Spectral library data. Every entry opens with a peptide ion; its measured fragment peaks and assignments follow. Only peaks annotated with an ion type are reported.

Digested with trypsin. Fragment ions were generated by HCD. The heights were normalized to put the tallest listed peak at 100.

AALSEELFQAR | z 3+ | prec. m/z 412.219
979.482 / 12 (y8),
892.454 / 8 (y7),
763.408 / 13 (y6),
634.367 / 24 (y5),
601.282 / 6 (b6),
583.277 / 6 (b6-H2O),
521.283 / 100 (y4),
504.256 / 8 (y4-NH3),
459.210 / 5 (int LSEE),
454.229 / 6 (b5-H2O),
374.214 / 70 (y3),
357.185 / 14 (y3-NH3),
356.204 / 5 (y3-H2O),
346.124 / 15 (int SEE),
276.134 / 8 (int FQ),
261.145 / 5 (y4 2+),
256.165 / 6 (b3),
246.156 / 25 (y2),
217.082 / 17 (int SE),
201.123 / 44 (int LS),
199.071 / 6 (int SE-H2O),
189.087 / 8 (int SE-CO),
183.113 / 7 (int LS-H2O),
175.119 / 26 (y1),
158.093 / 7 (y1-NH3),
143.082 / 11 (b2)
Estimated confidence: 99%

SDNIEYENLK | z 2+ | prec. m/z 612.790
1022.515 / 13 (y8),
908.471 / 19 (y7),
795.388 / 100 (y6),
778.368 / 19 (y6-NH3),
777.376 / 26 (y6-H2O),
666.344 / 75 (y5),
503.282 / 25 (y4),
430.192 / 10 (b4),
407.156 / 16 (int YEN),
374.237 / 27 (y3),
357.212 / 9 (y3-NH3),
357.174 / 9 (int NIE),
317.108 / 56 (b3),
299.098 / 5 (b3-H2O),
293.113 / 14 (int EY),
289.114 / 11 (a3),
265.117 / 6 (int EY-CO),
260.197 / 13 (y2),
244.092 / 6 (int EN),
228.134 / 13 (int NI),
203.066 / 37 (b2),
200.139 / 32 (int NI-CO),
175.071 / 25 (a2),
147.113 / 23 (y1)
Estimated confidence: 99%

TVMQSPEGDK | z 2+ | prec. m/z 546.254
891.387 / 61 (y8),
760.350 / 12 (y7),
743.317 / 20 (y7-NH3),
742.339 / 8 (y7-H2O),
632.287 / 51 (y6),
614.276 / 4 (y6-H2O),
527.243 / 4 (y5-H2O),
448.209 / 4 (y4),
399.153 / 8 (int PEGD),
347.139 / 4 (int MQS),
319.161 / 8 (y3),
284.125 / 3 (int PEG),
260.107 / 5 (int MQ),
201.123 / 36 (b2),
173.128 / 100 (a2),
147.113 / 4 (y1)
Estimated confidence: 99%

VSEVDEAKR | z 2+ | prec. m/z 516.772
933.466 / 100 (y8),
915.456 / 7 (y8-H2O),
846.436 / 63 (y7),
828.422 / 12 (y7-H2O),
717.392 / 62 (y6),
618.322 / 62 (y5),
503.297 / 46 (y4),
415.183 / 15 (int VDEA),
344.145 / 4 (int EVD),
326.134 / 12 (int EVD-H2O),
316.150 / 13 (b3),
298.139 / 26 (b3-H2O),
217.082 / 33 (int SE),
201.086 / 4 (int EA),
199.071 / 12 (int SE-H2O),
189.087 / 19 (int SE-CO),
187.108 / 35 (b2),
175.119 / 7 (y1),
169.097 / 20 (b2-H2O),
159.112 / 56 (a2)
Estimated confidence: 99%